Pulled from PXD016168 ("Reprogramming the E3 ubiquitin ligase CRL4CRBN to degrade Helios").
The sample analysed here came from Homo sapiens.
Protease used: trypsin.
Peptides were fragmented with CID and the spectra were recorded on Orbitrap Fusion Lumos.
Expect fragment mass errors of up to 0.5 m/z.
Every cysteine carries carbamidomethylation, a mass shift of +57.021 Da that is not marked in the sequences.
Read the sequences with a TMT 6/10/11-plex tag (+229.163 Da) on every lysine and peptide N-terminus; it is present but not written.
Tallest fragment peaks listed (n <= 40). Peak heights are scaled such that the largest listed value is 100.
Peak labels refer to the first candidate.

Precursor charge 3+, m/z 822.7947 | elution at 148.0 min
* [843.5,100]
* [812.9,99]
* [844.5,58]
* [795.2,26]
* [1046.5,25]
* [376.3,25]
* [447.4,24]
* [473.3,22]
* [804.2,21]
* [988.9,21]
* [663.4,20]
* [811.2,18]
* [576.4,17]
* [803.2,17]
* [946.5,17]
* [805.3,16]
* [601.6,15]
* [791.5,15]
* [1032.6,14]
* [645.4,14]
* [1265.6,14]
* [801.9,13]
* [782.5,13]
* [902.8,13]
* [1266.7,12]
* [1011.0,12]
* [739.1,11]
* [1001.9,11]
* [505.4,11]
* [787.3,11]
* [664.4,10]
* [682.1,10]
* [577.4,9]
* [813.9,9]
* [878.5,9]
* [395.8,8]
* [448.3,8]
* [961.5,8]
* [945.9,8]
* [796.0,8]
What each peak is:
y1	376.3
y2	447.4
y2 M+1	448.3
y3	576.4
y9^2	601.6
b4	645.4
y4	663.4
y4 M+1	664.4
b11^2	682.1
y5	791.5
b13^2	795.2
y13^2	812.9
b6	843.5
b6 M+1	844.5
y6	878.5
b15^2 or y15-H2O^2	902.8
b16^2	945.9
b18^2	1046.5
b10	1265.6
b10 M+1	1266.7
Proposed peptides:
1. SLSQPTPPPMPILSQSEAK (0.99)
Modifications: only the fixed ones
Monoisotopic mass: 2465.3605 Da
Matched intensity: 66%
Source protein: Microtubule-actin cross-linking factor 1, isoforms 6/7 (MACF1, O94854)
Location: 3094-3112
Taxon: Homo sapiens
Observed mass: 2465.362 Da